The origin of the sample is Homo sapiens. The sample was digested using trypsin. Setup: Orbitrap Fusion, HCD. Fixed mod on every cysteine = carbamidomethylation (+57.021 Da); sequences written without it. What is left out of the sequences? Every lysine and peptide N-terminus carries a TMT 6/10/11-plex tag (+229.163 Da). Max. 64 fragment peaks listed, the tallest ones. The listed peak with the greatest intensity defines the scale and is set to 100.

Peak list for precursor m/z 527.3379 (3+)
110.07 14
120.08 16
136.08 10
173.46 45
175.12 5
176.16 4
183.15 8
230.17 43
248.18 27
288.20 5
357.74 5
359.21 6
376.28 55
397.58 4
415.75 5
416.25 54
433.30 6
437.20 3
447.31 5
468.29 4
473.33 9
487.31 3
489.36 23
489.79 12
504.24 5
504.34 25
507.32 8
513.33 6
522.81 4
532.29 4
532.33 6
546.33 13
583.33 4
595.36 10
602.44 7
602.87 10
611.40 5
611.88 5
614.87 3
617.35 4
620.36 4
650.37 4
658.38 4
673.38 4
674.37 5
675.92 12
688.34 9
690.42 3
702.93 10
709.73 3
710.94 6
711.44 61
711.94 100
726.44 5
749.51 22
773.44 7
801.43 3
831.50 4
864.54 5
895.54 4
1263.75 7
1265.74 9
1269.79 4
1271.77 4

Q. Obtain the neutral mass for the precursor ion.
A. Multiplying (m/z − 1.00728) by 3 gives a neutral mass of 1578.992 Da.

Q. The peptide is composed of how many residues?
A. 7 residues long.

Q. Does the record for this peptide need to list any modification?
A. None.

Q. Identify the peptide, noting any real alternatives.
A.
  EKDFLLK (confidence 0.95)

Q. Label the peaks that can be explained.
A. imm(F) 120.08 | whole tag 230.17 | b1 359.21 | y1 376.28 | b3^2+ 416.25 | y2 489.36 | b4^2+ 489.79 | b5^2+ 546.33 | y3 602.44 | b6^2+ 602.87 | y6^2+ 611.40 | int(KDF) 620.36 | y4 749.51 | b3 831.50 | y5 864.54